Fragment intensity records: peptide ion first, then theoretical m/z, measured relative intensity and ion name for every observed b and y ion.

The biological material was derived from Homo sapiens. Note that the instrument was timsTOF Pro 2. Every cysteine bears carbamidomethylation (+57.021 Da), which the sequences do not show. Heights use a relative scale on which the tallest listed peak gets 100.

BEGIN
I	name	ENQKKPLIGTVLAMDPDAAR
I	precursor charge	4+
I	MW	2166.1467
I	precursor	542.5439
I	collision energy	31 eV
| mass/charge | intensity | assignment |
| --- | --- | --- |
| 244.093 | 9 | b2 |
| 317.193 | 45 | y3 |
| 372.151 | 31 | b3 |
| 432.220 | 56 | y4 |
| 500.246 | 10 | b4 |
| 529.273 | 100 | y5 |
| 604.854 | 24 | b11 2+ |
| 628.341 | 9 | b5 |
| 644.300 | 59 | y6 |
| 661.396 | 37 | b12 2+ |
| 775.340 | 49 | y7 |
| 838.478 | 11 | b7 |
| 846.377 | 20 | y8 |
END

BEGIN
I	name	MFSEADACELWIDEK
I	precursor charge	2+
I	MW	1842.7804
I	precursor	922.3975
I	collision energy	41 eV
| mass/charge | intensity | assignment |
| --- | --- | --- |
| 276.155 | 19 | y2 |
| 279.116 | 46 | b2 |
| 366.148 | 62 | b3 |
| 391.182 | 68 | y3 |
| 495.191 | 70 | b4 |
| 504.266 | 89 | y4 |
| 566.228 | 68 | b5 |
| 681.255 | 17 | b6 |
| 690.346 | 60 | y5 |
| 752.292 | 21 | b7 |
| 803.430 | 33 | y6 |
| 912.323 | 46 | b8 |
| 932.472 | 16 | y7 |
| 1092.503 | 19 | y8 |
| 1154.449 | 16 | b10 |
| 1163.540 | 100 | y9 |
| 1278.567 | 19 | y10 |
| 1340.529 | 19 | b11 |
| 1349.604 | 76 | y11 |
| 1453.613 | 35 | b12 |
| 1478.647 | 16 | y12 |
| 1565.679 | 40 | y13 |
END

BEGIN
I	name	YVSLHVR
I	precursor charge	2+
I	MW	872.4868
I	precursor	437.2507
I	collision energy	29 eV
| mass/charge | intensity | assignment |
| --- | --- | --- |
| 263.139 | 13 | b2 |
| 411.246 | 47 | y3 |
| 524.330 | 23 | y4 |
| 611.362 | 100 | y5 |
| 710.431 | 45 | y6 |
END

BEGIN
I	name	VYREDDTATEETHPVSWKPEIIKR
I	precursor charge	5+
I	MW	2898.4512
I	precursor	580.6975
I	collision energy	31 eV
| mass/charge | intensity | assignment |
| --- | --- | --- |
| 378.242 | 32 | y6 2+ |
| 389.672 | 72 | b6 2+ |
| 416.298 | 19 | y3 |
| 419.240 | 44 | b3 |
| 440.196 | 9 | b7 2+ |
| 442.290 | 20 | y7 2+ |
| 529.382 | 39 | y4 |
| 535.329 | 24 | y8 2+ |
| 578.846 | 17 | y9 2+ |
| 628.380 | 53 | y10 2+ |
| 658.425 | 8 | y5 |
| 676.906 | 45 | y11 2+ |
| 755.477 | 100 | y6 |
| 778.337 | 31 | b6 |
| 860.481 | 25 | y14 2+ |
| 879.384 | 20 | b7 |
| 883.572 | 20 | y7 |
| 915.911 | 15 | b16 2+ |
| 925.002 | 37 | y15 2+ |
| 950.421 | 15 | b8 |
| 1051.469 | 46 | b9 |
| 1069.652 | 8 | y8 |
| 1156.684 | 28 | y9 |
| 1352.805 | 7 | y11 |
END

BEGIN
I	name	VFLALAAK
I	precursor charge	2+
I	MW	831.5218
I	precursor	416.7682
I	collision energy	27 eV
| mass/charge | intensity | assignment |
| --- | --- | --- |
| 218.150 | 67 | y2 |
| 289.187 | 100 | y3 |
| 473.308 | 17 | y5 |
| 586.392 | 59 | y6 |
| 733.461 | 31 | y7 |
END

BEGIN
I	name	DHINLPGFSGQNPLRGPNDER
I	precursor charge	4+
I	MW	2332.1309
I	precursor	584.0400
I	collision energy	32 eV
| mass/charge | intensity | assignment |
| --- | --- | --- |
| 253.093 | 45 | b2 |
| 304.162 | 100 | y2 |
| 366.177 | 34 | b3 |
| 419.188 | 34 | y3 |
| 478.749 | 21 | y8 2+ |
| 480.220 | 54 | b4 |
| 527.275 | 96 | y9 2+ |
| 533.231 | 27 | y4 |
| 584.297 | 69 | y10 2+ |
| 593.304 | 52 | b5 |
| 630.284 | 17 | y5 |
| 640.805 | 10 | b12 2+ |
| 648.326 | 33 | y11 2+ |
| 676.837 | 34 | y12 2+ |
| 687.306 | 54 | y6 |
| 720.353 | 85 | y13 2+ |
| 747.378 | 18 | b7 |
| 793.887 | 22 | y14 2+ |
| 822.398 | 30 | y15 2+ |
| 870.924 | 30 | y16 2+ |
| 894.447 | 20 | b8 |
| 1038.500 | 28 | b10 |
END

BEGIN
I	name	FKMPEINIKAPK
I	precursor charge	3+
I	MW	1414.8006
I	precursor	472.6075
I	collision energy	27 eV
| mass/charge | intensity | assignment |
| --- | --- | --- |
| 244.166 | 30 | y2 |
| 276.171 | 12 | b2 |
| 315.203 | 64 | y3 |
| 407.211 | 59 | b3 |
| 443.298 | 52 | y4 |
| 456.779 | 24 | y8 2+ |
| 505.306 | 100 | y9 2+ |
| 556.382 | 55 | y5 |
| 570.826 | 64 | y10 2+ |
| 633.307 | 14 | b5 |
| 635.355 | 25 | b11 2+ |
| 670.425 | 16 | y6 |
| 746.391 | 26 | b6 |
| 783.509 | 60 | y7 |
| 912.551 | 61 | y8 |
| 1009.604 | 33 | y9 |
END

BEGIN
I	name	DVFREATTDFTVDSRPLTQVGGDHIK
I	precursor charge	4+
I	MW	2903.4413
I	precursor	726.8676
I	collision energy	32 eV
| mass/charge | intensity | assignment |
| --- | --- | --- |
| 397.256 | 42 | y3 |
| 410.203 | 38 | b7 2+ |
| 477.754 | 43 | y9 2+ |
| 518.241 | 35 | b9 2+ |
| 569.304 | 35 | y5 |
| 591.775 | 30 | b10 2+ |
| 626.326 | 76 | y6 |
| 642.299 | 16 | b11 2+ |
| 647.315 | 8 | b5 |
| 660.873 | 27 | y12 2+ |
| 704.389 | 100 | y13 2+ |
| 718.352 | 30 | b6 |
| 725.394 | 49 | y7 |
| 761.902 | 61 | y14 2+ |
| 811.436 | 49 | y15 2+ |
| 819.400 | 8 | b7 |
| 861.960 | 26 | y16 2+ |
| 920.447 | 30 | b8 |
| 935.495 | 25 | y17 2+ |
| 954.500 | 10 | y9 |
| 975.981 | 28 | b17 2+ |
| 993.008 | 23 | y18 2+ |
| 1026.505 | 19 | b18 2+ |
| 1035.474 | 15 | b9 |
| 1043.532 | 7 | y19 2+ |
| 1090.535 | 49 | b19 2+ |
| 1094.056 | 33 | y20 2+ |
| 1182.543 | 25 | b10 |
| 1283.590 | 23 | b11 |
| 1497.686 | 33 | b13 |
END

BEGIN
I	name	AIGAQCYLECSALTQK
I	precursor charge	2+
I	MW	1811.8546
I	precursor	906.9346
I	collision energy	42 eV
| mass/charge | intensity | assignment |
| --- | --- | --- |
| 242.150 | 85 | b3 |
| 275.171 | 41 | y2 |
| 313.187 | 98 | b4 |
| 376.219 | 71 | y3 |
| 441.246 | 95 | b5 |
| 489.303 | 36 | y4 |
| 560.340 | 100 | y5 |
| 601.276 | 51 | b6 |
| 647.372 | 100 | y6 |
| 764.340 | 19 | b7 |
| 807.403 | 59 | y7 |
| 877.424 | 17 | b8 |
| 936.445 | 49 | y8 |
| 1049.530 | 24 | y9 |
| 1166.497 | 19 | b10 |
| 1212.593 | 17 | y10 |
| 1372.624 | 90 | y11 |
| 1500.682 | 51 | y12 |
| 1628.741 | 19 | y14 |
END

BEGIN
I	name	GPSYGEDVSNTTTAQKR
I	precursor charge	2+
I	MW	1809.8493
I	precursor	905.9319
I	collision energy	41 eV
| mass/charge | intensity | assignment |
| --- | --- | --- |
| 242.114 | 10 | b3 |
| 303.214 | 100 | y2 |
| 431.272 | 73 | y3 |
| 502.310 | 39 | y4 |
| 591.241 | 36 | b6 |
| 603.357 | 66 | y5 |
| 704.405 | 45 | y6 |
| 706.268 | 26 | b7 |
| 805.336 | 10 | b8 |
| 805.453 | 46 | y7 |
| 892.368 | 21 | b9 |
| 919.496 | 48 | y8 |
| 1006.528 | 41 | y9 |
| 1105.596 | 30 | y10 |
| 1220.623 | 41 | y11 |
| 1349.666 | 47 | y12 |
| 1380.591 | 41 | b14 |
| 1406.687 | 26 | y13 |
END

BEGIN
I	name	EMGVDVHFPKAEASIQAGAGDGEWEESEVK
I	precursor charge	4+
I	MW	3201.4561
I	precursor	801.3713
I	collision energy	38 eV
| mass/charge | intensity | assignment |
| --- | --- | --- |
| 246.181 | 21 | y2 |
| 318.112 | 37 | b3 |
| 375.224 | 19 | y3 |
| 453.714 | 100 | y7 2+ |
| 462.256 | 16 | y4 |
| 518.235 | 42 | y8 2+ |
| 532.207 | 22 | b5 |
| 591.298 | 42 | y5 |
| 604.259 | 34 | y10 2+ |
| 631.276 | 30 | b6 |
| 632.770 | 17 | y11 2+ |
| 668.289 | 8 | y12 2+ |
| 706.337 | 49 | b13 2+ |
| 720.341 | 46 | y6 |
| 749.853 | 8 | b14 2+ |
| 768.334 | 6 | b7 |
| 796.347 | 28 | y15 2+ |
| 806.395 | 25 | b15 2+ |
| 870.425 | 15 | b16 2+ |
| 905.943 | 32 | b17 2+ |
| 906.420 | 73 | y7 |
| 915.403 | 16 | b8 |
| 998.483 | 32 | b20 2+ |
| 1035.463 | 15 | y8 |
| 1055.997 | 23 | b21 2+ |
| 1084.507 | 28 | b22 2+ |
| 1092.484 | 19 | y9 |
| 1149.029 | 28 | b23 2+ |
| 1207.511 | 6 | y10 |
| 1264.533 | 15 | y11 |
| 1335.570 | 29 | y12 |
| 1392.591 | 7 | y13 |
| 1463.629 | 33 | y14 |
| 1498.699 | 16 | b14 |
END

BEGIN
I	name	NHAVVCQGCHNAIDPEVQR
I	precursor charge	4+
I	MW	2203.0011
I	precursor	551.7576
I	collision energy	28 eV
| mass/charge | intensity | assignment |
| --- | --- | --- |
| 252.109 | 18 | b2 |
| 303.178 | 35 | y2 |
| 314.674 | 74 | y5 2+ |
| 323.146 | 13 | b3 |
| 372.188 | 30 | y6 2+ |
| 402.246 | 12 | y3 |
| 405.190 | 23 | b7 2+ |
| 422.215 | 70 | b4 |
| 521.270 | 50 | y9 2+ |
| 521.283 | 32 | b5 |
| 531.289 | 42 | y4 |
| 582.245 | 48 | b10 2+ |
| 628.341 | 100 | y5 |
| 639.267 | 29 | b11 2+ |
| 674.785 | 18 | b12 2+ |
| 681.314 | 25 | b6 |
| 743.368 | 12 | y6 |
| 788.841 | 13 | b14 2+ |
| 1026.424 | 44 | b9 |
| 1041.532 | 32 | y9 |
END